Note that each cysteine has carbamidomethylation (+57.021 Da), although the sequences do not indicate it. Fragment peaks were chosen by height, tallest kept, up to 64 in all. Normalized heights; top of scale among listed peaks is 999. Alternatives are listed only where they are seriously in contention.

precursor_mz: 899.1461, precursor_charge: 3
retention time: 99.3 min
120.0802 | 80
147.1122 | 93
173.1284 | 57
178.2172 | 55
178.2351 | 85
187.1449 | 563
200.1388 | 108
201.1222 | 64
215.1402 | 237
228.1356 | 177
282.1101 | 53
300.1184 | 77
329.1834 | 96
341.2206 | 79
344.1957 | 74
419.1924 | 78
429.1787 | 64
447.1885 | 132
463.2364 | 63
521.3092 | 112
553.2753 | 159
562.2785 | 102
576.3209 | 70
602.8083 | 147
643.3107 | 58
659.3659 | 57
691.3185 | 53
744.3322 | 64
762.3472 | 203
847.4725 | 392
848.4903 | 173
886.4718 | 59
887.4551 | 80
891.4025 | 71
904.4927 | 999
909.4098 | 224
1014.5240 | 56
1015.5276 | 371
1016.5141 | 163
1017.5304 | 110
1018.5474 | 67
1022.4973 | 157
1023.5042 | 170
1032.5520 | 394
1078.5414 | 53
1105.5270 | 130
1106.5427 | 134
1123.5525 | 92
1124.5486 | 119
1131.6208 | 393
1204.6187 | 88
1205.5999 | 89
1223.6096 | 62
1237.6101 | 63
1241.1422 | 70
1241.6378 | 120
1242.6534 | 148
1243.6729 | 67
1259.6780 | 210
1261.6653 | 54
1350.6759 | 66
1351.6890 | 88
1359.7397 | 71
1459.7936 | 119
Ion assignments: 904.49: y8; 187.14: a2; 1032.55: y9; 1131.62: y10; 847.47: y7; 1015.53: y9-17; 215.14: b2; 1259.68: y11; 228.14: internal VQ; 1242.65: y11-17; 447.19: internal PDSF; 1241.64: y22^2 13C; 1459.79: y13; 1124.55: b10 13C; 521.31: y4; 200.14: internal VQ-28; 329.18: internal TVQ; 147.11: y1; 1123.55: b10; 120.08: immonium F; 300.12: internal PDS; 576.32: internal PFAFI; 1241.14: y22^2; 201.12: internal TV; 463.24: internal FPFA; 643.31: b6-18; 173.13: internal TV-28; 282.11: internal PDS-18
Hits: {"TIPDSFPFAFITVQVQGPTQNFIK": "90%"}
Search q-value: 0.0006 | Neutral mass: 2694.416 Da | Peptide ends: one end was not made by the enzyme | Residues whose order the peaks leave open: T1-I2, P3-F10, T12-V13, P18-Q20, N21-I23

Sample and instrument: Enzymatic digestion was performed using trypsin. The mass spectrometer used was Orbitrap Fusion Lumos, with HCD as the fragmentation method.